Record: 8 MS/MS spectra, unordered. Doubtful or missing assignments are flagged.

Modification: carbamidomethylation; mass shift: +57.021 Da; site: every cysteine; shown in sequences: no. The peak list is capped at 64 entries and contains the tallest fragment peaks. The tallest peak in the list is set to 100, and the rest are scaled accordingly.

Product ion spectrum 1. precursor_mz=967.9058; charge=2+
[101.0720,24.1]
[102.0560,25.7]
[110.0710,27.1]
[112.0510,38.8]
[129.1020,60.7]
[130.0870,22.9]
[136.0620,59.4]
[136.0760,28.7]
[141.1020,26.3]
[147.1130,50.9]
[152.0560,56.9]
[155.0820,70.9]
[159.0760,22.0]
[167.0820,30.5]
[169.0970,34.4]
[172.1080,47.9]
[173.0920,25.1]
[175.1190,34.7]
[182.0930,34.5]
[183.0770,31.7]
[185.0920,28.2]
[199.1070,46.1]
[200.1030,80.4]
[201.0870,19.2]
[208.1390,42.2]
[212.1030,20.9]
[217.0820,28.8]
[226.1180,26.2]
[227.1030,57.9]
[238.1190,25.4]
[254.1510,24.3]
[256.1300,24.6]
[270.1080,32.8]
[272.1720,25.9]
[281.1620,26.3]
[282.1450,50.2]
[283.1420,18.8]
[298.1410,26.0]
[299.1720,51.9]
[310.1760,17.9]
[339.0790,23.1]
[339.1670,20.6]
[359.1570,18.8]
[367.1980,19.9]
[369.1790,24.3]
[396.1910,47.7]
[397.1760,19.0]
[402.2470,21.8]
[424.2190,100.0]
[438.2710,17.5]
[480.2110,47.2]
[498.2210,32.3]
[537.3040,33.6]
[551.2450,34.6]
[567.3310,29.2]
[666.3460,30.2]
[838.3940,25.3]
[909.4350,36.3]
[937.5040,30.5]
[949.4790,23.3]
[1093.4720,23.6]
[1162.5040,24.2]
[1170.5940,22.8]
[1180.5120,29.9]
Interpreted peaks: 147.11 = y1, 310.18 = y2, 367.20 = y3, 424.22 = y4, 537.30 = y5, 666.35 = y6, 838.39 = y8, 909.44 = y9, 200.10 = b2, 299.17 = b3, 129.10 = y1-H2O, 130.09 = y1-NH3, 1093.47 = y11-H3PO4, 1180.51 = y12-H3PO4, 182.09 = b2-H2O, 183.08 = b2-NH3, 281.16 = b3-H2O, 282.15 = b3-NH3, 396.19 = b4-H2O, 397.18 = b4-NH3, 498.22 = b5-NH3, 101.07 = a1, 172.11 = a2, 359.16 = int DTAA, 102.06 = immonium E, 136.08 = immonium Y
Assignment: QAVDTAASS[Phospho]DAGDEIGGYK
Reliability: about even
Competing matches: QAVDTAAS[Phospho]SDAGDEIGGYK (about even)
Localization is not certain.
Neutral mass: 1933.797 Da

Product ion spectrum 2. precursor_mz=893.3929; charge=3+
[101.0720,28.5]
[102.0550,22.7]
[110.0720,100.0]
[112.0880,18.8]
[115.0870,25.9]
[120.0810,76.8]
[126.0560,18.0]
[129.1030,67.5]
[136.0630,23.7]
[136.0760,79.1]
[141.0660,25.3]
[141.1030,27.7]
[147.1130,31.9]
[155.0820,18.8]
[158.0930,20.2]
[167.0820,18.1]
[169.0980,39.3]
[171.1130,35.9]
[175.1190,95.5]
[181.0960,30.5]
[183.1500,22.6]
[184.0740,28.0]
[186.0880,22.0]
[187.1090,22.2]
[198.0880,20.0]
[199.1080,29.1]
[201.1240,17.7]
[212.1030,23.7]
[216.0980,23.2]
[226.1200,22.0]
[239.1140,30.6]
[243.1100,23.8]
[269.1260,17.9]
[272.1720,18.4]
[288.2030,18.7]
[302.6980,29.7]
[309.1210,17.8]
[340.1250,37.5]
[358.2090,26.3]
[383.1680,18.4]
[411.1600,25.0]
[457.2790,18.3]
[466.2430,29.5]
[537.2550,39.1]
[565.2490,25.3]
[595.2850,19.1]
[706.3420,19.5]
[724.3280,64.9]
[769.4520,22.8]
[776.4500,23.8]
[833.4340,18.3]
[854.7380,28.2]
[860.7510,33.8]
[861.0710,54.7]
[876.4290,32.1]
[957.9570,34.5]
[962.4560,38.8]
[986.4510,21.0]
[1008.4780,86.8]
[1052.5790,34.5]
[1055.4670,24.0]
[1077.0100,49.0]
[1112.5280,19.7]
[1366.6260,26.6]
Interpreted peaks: 175.12 = y1, 466.24 = y3, 595.29 = y4, 724.33 = y5, 186.09 = b3, 243.11 = b4, 565.25 = b7, 1366.63 = y11-H3PO4, 876.43 = y14-H3PO4++, 957.96 = y15-H3PO4++, 1008.48 = y16-H3PO4++, 1077.01 = y17-H3PO4++, 1112.53 = y18-H3PO4++, 340.13 = b5-NH3, 411.16 = b6-NH3, 158.09 = a3, 537.26 = a7, 171.11 = int PT-CO, 181.10 = int PT-H2O, 199.11 = int PT, 239.11 = int HT, 101.07 = immonium Q, 102.06 = immonium E, 110.07 = immonium H, 112.09 = immonium R-NH3, 120.08 = immonium F, 136.08 = immonium Y
Assignment: GGAGNAHTYTQRPTLS[Phospho]FDEEYQR
Reliability: highly likely
Competing matches: GGAGNAHTYTQRPT[Phospho]LSFDEEYQR (less likely)
Localization is not certain.
Formula: C111H165N34O42P | Error: +0.4 ppm | Explained intensity: 53% | Neutral mass: 2677.157 Da | Order not shown by the fragments: G1-A3, N5-H7, T8-D18, Y21-Q22

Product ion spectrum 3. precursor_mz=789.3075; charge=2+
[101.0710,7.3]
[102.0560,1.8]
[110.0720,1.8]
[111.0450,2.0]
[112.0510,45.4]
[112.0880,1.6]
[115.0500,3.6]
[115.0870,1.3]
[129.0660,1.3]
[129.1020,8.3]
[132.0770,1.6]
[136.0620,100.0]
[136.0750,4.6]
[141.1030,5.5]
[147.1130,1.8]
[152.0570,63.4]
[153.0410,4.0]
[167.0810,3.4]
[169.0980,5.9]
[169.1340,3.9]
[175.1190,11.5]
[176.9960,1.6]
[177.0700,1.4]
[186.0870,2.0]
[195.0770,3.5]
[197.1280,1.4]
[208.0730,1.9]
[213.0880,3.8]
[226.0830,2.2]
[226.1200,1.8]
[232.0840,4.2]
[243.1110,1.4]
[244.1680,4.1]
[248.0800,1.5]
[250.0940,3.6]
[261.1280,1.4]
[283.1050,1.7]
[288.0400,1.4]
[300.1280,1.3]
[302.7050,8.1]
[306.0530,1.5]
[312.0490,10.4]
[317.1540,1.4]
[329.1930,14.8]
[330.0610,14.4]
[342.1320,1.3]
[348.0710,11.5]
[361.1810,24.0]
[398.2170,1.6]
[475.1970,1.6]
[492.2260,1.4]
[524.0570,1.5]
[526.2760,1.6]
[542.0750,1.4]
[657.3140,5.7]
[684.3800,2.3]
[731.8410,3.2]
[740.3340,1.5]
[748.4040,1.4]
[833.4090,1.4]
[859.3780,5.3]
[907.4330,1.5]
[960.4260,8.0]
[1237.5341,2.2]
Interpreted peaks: 175.12 = y1, 329.19 = y3, 115.05 = b2, 243.11 = b3, 300.13 = b4, 398.22 = y4-H3PO4, 526.28 = y5-H3PO4, 657.31 = y6-H3PO4, 859.38 = y8-H3PO4, 960.43 = y9-H3PO4, 1237.53 = y12-H3PO4, 226.08 = b3-NH3, 283.11 = b4-NH3, 101.07 = immonium Q, 112.09 = immonium R-NH3, 136.08 = immonium Y
Assignment: GGQGGYTSDMQS[Phospho]PGR
Reliability: highly likely
Formula: C59H93N20O27PS | Error: +1.7 ppm | Explained intensity: 17% | Neutral mass: 1576.600 Da | Order not shown by the fragments: G5-S12, P13-G14

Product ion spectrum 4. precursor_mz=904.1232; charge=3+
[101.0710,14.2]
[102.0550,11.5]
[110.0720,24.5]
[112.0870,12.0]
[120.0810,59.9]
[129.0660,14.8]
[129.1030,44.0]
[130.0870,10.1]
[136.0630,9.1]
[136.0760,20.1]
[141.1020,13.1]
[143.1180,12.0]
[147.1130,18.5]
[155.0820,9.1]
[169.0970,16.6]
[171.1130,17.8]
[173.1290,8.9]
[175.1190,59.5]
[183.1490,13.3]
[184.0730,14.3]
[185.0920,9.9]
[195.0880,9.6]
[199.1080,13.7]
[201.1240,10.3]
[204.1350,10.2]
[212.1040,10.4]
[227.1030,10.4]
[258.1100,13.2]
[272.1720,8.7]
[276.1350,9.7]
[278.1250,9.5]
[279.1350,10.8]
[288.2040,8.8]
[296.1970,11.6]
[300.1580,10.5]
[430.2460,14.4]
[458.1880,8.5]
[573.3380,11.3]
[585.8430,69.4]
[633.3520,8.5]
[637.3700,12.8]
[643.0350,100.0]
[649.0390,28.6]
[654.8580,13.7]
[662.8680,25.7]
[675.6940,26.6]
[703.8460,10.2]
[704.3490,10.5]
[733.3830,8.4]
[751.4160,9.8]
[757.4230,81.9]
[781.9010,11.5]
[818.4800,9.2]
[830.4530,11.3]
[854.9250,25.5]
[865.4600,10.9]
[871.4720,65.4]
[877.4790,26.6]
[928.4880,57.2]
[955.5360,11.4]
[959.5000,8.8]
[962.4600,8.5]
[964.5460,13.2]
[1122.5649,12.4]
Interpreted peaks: 175.12 = y1, 573.34 = y5, 757.42 = y7, 129.07 = b2, 258.11 = b3, 458.19 = b5, 703.85 = b14++, 781.90 = b15++, 928.49 = b18-H3PO4++, 101.07 = a2, 871.47 = precursor-H3PO4+++, 300.16 = int AID, 102.06 = immonium E, 112.09 = immonium R-NH3, 704.35 = b14++ 13C
Assignment: GAEEAIDPALRGPERPLT[Phospho]PSPVTTR
Reliability: highly likely
Formula: C113H189N34O41P | Error: -0.3 ppm | Explained intensity: 31% | Neutral mass: 2709.348 Da | Order not shown by the fragments: G1-A2, E4-A5, I6-E14, P16-T18, P19-S20, P21-T24

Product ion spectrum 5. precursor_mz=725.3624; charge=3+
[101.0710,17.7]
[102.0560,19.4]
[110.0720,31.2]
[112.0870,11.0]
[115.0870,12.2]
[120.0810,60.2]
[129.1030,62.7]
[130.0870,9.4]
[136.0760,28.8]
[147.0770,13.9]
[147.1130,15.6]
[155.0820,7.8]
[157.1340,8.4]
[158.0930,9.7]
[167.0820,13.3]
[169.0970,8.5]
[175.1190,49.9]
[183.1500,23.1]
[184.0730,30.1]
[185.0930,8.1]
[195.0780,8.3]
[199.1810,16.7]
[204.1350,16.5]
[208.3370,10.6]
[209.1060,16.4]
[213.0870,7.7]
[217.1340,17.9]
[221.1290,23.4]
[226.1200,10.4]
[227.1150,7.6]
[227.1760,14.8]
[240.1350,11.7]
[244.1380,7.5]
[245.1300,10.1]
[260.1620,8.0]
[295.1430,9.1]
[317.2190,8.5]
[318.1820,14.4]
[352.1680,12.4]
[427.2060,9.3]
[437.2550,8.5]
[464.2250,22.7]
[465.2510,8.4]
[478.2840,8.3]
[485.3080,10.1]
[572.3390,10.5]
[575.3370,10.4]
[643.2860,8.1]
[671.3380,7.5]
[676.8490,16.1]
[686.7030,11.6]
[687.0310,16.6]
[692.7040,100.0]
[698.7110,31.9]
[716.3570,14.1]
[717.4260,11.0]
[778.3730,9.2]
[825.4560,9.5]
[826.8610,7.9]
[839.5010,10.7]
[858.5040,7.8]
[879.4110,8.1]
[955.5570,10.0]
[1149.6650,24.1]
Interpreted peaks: 175.12 = y1, 858.50 = y8, 955.56 = y9, 478.28 = y9++, 1149.67 = y11, 575.34 = y11++, 717.43 = y13++, 825.46 = y15++, 244.14 = b2, 158.09 = y1-NH3, 227.12 = b2-NH3, 427.21 = b4-H3PO4, 643.29 = b6-H3PO4, 464.23 = b8-H3PO4++, 692.70 = precursor-H3PO4+++, 101.07 = immonium Q, 102.06 = immonium E, 112.09 = immonium R-NH3
Assignment: SRNS[Phospho]SEQRPPPPTTSIALR
Reliability: more likely than not
Competing matches: S[Phospho]RNSSEQRPPPPTTSIALR (less likely)
Localization is not certain.
Neutral mass: 2173.065 Da

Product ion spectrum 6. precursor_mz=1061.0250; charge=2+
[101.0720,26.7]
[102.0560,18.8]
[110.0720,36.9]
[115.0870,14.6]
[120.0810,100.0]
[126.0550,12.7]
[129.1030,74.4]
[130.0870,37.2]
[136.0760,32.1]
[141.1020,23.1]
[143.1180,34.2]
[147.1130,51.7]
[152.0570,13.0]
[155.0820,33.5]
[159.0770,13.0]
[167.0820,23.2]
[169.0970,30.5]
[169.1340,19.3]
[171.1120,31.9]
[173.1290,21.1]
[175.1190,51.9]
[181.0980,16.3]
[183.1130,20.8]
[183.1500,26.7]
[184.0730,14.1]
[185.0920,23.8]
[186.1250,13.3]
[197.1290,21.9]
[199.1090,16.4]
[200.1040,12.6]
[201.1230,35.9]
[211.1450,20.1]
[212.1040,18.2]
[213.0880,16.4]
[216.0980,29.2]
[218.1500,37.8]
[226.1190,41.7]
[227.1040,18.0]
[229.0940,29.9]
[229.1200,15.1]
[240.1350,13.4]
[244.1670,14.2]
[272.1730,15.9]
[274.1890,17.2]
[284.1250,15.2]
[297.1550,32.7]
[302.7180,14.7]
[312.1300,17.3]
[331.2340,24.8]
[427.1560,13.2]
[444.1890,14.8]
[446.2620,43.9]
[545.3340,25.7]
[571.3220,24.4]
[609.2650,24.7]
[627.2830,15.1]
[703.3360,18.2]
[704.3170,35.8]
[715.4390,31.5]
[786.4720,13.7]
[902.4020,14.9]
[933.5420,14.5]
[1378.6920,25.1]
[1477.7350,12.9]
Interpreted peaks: 147.11 = y1, 218.15 = y2, 331.23 = y3, 446.26 = y4, 545.33 = y5, 715.44 = y7, 786.47 = y8, 933.54 = y9, 1378.69 = y13, 201.12 = b2, 129.10 = y1-H2O, 130.09 = y1-NH3, 183.11 = b2-H2O, 297.16 = b3-H2O, 173.13 = a2, 102.06 = immonium E, 120.08 = immonium F
Assignment: VTNNNTVSENDFAGLVDLAK
Reliability: almost certain
Formula: C90H145N25O34 | Error: -1.5 ppm | Explained intensity: 38% | Neutral mass: 2120.035 Da | Order not shown by the fragments: V1-T2, N3-V7, S8-D11, G14-L15

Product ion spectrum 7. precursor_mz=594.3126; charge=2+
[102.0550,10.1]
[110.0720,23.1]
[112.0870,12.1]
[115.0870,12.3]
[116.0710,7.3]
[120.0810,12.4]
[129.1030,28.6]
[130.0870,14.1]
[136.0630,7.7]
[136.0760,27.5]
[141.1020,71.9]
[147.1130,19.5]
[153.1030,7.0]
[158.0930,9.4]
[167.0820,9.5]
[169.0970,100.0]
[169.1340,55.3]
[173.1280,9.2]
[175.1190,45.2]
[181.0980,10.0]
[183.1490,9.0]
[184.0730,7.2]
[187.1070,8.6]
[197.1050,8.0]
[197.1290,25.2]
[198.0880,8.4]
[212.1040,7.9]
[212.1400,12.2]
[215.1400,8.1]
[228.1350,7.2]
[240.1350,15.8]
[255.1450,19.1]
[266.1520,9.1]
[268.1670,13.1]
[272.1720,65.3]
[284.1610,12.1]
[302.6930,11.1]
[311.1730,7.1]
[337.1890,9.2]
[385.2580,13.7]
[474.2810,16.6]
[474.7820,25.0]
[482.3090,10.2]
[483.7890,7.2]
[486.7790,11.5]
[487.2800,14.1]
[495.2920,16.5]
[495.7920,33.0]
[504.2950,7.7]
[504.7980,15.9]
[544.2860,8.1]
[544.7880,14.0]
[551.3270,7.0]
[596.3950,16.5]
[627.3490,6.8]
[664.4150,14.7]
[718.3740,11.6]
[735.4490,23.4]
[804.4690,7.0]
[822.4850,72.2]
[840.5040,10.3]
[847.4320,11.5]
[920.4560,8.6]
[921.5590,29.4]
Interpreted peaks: 175.12 = y1, 272.17 = y2, 385.26 = y3, 920.46 = y8, 169.10 = b2, 268.17 = b3, 158.09 = y1-NH3, 255.15 = y2-NH3, 664.42 = y6-H3PO4, 735.45 = y7-H3PO4, 822.49 = y8-H3PO4, 921.56 = y9-H3PO4, 337.19 = b4-H2O, 141.10 = a2, 169.13 = int PV-CO, 187.11 = int VS, 197.13 = int PV, 266.15 = int PVS-H2O, 284.16 = int PVS, 112.09 = immonium R-NH3
Assignment: APVSAS[Phospho]PLLPR
Reliability: almost certain
Formula: C50H87N14O17P | Error: -0.4 ppm | Explained intensity: 53% | Neutral mass: 1186.611 Da | Order not shown by the fragments: A1-P2, S4-L8

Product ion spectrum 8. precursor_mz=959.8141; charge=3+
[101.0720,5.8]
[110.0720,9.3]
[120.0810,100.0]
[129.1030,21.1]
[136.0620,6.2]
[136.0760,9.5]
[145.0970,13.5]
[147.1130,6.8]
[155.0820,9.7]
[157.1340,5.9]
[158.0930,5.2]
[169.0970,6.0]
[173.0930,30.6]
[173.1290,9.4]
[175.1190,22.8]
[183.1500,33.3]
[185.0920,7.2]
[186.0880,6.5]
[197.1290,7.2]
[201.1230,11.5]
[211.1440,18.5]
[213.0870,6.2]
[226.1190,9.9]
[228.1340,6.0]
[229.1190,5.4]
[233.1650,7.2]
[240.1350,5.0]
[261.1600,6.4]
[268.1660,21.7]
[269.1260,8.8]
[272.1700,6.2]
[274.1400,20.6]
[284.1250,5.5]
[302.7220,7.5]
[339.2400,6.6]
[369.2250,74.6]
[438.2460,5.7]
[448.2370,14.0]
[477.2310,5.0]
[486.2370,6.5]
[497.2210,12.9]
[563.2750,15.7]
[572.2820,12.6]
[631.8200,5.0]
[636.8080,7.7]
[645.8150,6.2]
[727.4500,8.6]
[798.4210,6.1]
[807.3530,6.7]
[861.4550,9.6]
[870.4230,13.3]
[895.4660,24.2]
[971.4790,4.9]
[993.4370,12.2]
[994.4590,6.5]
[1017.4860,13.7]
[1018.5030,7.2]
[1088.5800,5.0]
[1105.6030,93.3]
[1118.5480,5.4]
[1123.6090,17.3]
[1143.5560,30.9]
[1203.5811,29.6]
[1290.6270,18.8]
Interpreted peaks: 175.12 = y1, 272.17 = y2, 369.23 = y3, 993.44 = y9, 497.22 = y9++, 1203.58 = y11, 173.09 = b2, 274.14 = b3, 1143.56 = b11, 572.28 = b11++, 1290.63 = b12, 645.82 = b12++, 158.09 = y1-NH3, 438.25 = y4-H3PO4, 895.47 = y9-H3PO4, 448.24 = y9-H3PO4++, 1105.60 = y11-H3PO4, 155.08 = b2-H2O, 563.28 = b11-H2O++, 636.81 = b12-H2O++, 145.10 = a2, 173.13 = int TV-CO, 183.15 = int PI-CO, 185.09 = int PS, 197.13 = int VP, 201.12 = int TV, 211.14 = int PI, 233.17 = int FL-CO, 261.16 = int FL, 339.24 = int PIK, 120.08 = immonium F
Assignment: TATPIKGEETDFLATVPLPSSSVS[Phospho]PPR
Reliability: more likely than not
Competing matches: TATPIKGEETDFLATVPLPS[Phospho]SSVSPPR (less likely); TATPIKGEETDFLATVPLPSS[Phospho]SVSPPR (less likely)
Localization is not certain.
Neutral mass: 2876.420 Da

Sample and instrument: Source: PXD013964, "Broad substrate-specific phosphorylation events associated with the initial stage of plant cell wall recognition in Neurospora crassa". Derived from Neurospora crassa. Proteolysis was carried out with trypsin. Acquisition instrument: Q Exactive.